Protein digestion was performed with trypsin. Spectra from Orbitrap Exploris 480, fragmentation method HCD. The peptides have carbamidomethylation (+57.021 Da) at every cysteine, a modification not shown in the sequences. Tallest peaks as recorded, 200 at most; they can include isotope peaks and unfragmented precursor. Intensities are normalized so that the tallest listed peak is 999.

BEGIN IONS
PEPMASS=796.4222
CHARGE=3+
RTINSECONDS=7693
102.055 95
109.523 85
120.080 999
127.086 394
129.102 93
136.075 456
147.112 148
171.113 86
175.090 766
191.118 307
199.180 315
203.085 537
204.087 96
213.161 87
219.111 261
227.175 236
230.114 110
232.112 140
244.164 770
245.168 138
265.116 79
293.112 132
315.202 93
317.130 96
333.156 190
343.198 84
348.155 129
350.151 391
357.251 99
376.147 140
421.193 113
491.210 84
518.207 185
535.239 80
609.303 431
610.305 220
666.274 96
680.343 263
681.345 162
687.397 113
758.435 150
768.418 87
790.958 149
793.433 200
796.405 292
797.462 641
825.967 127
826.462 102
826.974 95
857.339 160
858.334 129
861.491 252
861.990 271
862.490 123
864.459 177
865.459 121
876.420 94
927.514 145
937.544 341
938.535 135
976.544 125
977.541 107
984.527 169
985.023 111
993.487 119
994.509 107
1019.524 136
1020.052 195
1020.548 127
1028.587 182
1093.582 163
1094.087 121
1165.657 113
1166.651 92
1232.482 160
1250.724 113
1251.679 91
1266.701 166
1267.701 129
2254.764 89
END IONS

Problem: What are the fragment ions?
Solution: 147.112 is y1 +K | 244.164 is y2 +P | 357.251 is y3 +L | 1028.587 is y9 | 1165.657 is y10 +H | 1266.701 is y11 +T | 825.967 is y15^2 | 861.491 is y16^2 +A | 203.085 is b2 +AM | 350.151 is b3 +F | 421.193 is b4 +A | 535.239 is b5 +N | 666.274 is b6 +M | 680.343 is b13^2 | 129.102 is y1-H2O | 518.207 is b5-NH3 | 175.090 is a2 | 191.118 is internal FA-CO | 199.180 is internal LI-CO | 213.161 is internal IV | 219.111 is internal FA | 227.175 is internal LI | 230.114 is internal AAS | 317.130 is internal ANM | 333.156 is internal FAN | 343.198 is internal AASL | 102.055 is immonium E | 120.080 is immonium F | 204.087 is b2 M+1 | 245.168 is y2 M+1 | 826.462 is y15^2 M+1 | 861.990 is y16^2 M+1 | 862.490 is y16^2 M+2 | 1166.651 is y10 M+1 | 1267.701 is y11 M+1

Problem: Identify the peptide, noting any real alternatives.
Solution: AMFANMAASLITHEQIVTTLPK, 99%

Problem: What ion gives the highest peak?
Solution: Identity of m/z 120.080: immonium F - the immonium ion of phenylalanine.